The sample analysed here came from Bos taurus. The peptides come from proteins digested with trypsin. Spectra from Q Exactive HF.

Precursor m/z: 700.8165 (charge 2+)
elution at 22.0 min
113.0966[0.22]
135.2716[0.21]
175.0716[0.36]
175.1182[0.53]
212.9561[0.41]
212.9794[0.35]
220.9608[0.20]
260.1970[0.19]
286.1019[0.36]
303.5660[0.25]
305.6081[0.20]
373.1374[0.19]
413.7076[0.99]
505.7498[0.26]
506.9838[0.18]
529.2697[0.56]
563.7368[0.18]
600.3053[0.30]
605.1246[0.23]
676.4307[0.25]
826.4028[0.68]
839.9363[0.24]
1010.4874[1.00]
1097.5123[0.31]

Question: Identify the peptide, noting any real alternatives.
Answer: SSESPSPEAPAADR (confidence 99%)

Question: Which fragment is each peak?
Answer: {"175.12": "y(1) +R", "529.27": "y(5)", "600.31": "y(6) +A", "826.40": "y(8) +PE", "413.71": "y(8)++", "1010.49": "y(10) +PS", "505.75": "y(10)++", "1097.51": "y(11) +S", "175.07": "b(2) +SS", "286.10": "b(3)-H2O", "373.14": "b(4)-H2O"}

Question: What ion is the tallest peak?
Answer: For m/z 1010.4874, the assignment is y(10): the last 10 residues (PSPEAPAADR), charge 1+.

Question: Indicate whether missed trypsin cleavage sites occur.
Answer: It has none.

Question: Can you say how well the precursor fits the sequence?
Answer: m/z calculated: 700.8181. Resulting error: -2.2 ppm.

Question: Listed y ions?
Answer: y1, y5, y6, y8, y10 and y11.